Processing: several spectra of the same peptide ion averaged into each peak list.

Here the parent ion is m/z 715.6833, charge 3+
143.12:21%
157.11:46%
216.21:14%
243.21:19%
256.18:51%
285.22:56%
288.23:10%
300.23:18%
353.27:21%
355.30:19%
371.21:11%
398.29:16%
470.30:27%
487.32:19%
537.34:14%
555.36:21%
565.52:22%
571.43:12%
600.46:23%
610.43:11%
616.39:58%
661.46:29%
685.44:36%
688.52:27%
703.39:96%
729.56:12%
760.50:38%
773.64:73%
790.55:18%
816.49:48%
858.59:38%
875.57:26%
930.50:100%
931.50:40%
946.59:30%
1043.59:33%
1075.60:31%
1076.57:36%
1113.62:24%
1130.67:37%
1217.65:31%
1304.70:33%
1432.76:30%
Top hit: SDINGLLGASSSINLSGHSC[+57.0215]R (99%)
Monoisotopic mass: 2144.0280 Da | Bonds covered: 13 of 20
Interpreted peaks: y5+ 616.39; y6+ 703.39; y7+ 816.49; y8+ 930.50; y9+ 1043.59; y10+ 1130.67; y11+ 1217.65; y12+ 1304.70; y13++ 688.52; y14+ 1432.76; y15++ 773.64; y17++ 858.59; b5+ 487.32; y1-H2O+ 157.11; y10-NH3+ 1113.62; b5-NH3+ 470.30; a3+ 288.23; b6+ or y11-H2O++ 600.46; a7+ or y6-H2O+ 685.44; y8+ 13C 931.50

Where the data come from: The sample originates from Zea mays. Fragmentation used: HCD. Fragment masses are of low resolution, good to about 0.5 m/z.